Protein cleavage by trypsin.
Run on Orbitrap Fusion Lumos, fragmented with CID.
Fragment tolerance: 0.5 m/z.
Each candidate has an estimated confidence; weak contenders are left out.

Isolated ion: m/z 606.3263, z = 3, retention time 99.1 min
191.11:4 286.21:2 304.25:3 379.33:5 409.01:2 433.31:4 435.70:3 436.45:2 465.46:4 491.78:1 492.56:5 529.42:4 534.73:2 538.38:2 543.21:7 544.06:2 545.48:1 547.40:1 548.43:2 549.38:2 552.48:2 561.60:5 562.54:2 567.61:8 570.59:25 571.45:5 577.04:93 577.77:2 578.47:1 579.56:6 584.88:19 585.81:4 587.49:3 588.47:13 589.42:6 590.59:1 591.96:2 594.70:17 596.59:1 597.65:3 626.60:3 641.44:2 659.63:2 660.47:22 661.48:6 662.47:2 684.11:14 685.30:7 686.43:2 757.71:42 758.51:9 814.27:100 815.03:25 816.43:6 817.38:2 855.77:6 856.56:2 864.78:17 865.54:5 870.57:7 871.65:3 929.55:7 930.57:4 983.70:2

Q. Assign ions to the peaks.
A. 191.11 y2 | 304.25 y3 | 579.56 y10^2+ | 529.42 b3 | 660.47 b4 | 870.57 b6 | 983.70 b7 | 492.56 b7^2+ | 626.60 b9^2+ | 684.11 b10^2+ | 757.71 b11^2+ | 814.27 b12^2+ | 864.78 b13^2+ | 286.21 y3-H2O | 433.31 y4-H2O | 548.43 y5-H2O | 570.59 y10-H2O^2+ | 661.48 b4 iso1 | 871.65 b6 iso1

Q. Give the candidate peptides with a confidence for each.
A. [TMT6plex]-ELGMPIIMHDFLTA
ID confidence: 90%
Alternative assignments: none